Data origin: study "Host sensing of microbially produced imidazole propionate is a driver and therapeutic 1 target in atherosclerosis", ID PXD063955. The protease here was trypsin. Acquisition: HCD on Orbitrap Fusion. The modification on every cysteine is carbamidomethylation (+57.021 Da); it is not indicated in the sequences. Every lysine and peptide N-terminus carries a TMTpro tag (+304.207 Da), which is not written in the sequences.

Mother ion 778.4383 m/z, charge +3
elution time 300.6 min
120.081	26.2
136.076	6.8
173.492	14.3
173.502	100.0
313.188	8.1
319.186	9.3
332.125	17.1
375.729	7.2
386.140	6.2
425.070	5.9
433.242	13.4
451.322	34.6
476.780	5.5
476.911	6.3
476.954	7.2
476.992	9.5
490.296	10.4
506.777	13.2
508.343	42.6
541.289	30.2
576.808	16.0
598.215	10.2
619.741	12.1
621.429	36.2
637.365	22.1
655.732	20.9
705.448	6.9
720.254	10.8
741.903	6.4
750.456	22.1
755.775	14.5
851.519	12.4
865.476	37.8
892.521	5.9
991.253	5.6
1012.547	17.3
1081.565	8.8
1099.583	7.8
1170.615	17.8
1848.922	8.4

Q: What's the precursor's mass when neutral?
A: 2332.293 Da, where the mass equals 3 times (m/z − 1.00728).

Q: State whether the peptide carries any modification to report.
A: No, nothing to report.

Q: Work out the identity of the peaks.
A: 451.322 -> y1 +K, 508.343 -> y2 +G, 621.429 -> y3 +L, 851.519 -> y5 +TE, 490.296 -> b2 +GQ, 637.365 -> b3 +F, 750.456 -> b4 +L, 865.476 -> b5 +D, 1012.547 -> b6 +F, 1099.583 -> b7 +S, 1170.615 -> b8 +A, 1081.565 -> b7-H2O, 313.188 -> int. ALQ, 120.081 -> imm F

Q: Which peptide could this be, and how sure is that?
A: GQFLDFSALQATELGK (confident)

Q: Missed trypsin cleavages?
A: Missed sites: 0.

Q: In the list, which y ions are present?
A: y1, y2, y3 and y5.

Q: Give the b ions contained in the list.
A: b2, b3, b4, b5, b6, b7 and b8.